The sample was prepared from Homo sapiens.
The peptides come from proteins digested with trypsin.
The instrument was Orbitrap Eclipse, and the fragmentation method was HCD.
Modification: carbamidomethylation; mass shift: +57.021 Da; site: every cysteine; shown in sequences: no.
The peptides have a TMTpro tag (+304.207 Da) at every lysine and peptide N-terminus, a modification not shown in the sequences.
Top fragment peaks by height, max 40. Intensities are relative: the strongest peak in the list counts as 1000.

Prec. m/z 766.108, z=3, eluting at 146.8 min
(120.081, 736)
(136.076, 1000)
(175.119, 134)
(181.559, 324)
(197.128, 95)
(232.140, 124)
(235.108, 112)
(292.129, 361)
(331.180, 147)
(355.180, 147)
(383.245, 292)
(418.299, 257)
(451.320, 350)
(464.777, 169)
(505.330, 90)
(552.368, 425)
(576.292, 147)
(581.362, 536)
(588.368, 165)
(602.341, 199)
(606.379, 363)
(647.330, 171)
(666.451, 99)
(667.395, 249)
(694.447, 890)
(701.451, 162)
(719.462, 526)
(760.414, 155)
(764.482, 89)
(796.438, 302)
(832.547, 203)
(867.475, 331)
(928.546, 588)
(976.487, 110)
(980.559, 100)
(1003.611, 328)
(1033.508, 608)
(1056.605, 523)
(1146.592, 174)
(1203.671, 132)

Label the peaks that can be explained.
451.32,y1
552.37,y2
667.40,y3
796.44,y4
867.48,y5
980.56,y6
418.30,b1
581.36,b2
694.45,b3
928.55,b5
1056.61,b6
1203.67,b7
666.45,a3
235.11,AY internal
292.13,YQ internal
120.08,imm F
136.08,imm Y

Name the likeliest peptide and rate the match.
LYIAYQFLLAEDTK [0.99]

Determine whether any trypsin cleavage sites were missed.
Zero missed sites.

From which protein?
Structural maintenance of chromosomes protein 2 (SMC2, O95347), residues 233 to 246.

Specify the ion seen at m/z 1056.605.
The ion at m/z 1056.605 is b6, corresponding to the first 6 residues (LYIAYQ), charge 1+.

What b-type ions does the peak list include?
b1, b2, b3, b5, b6 and b7.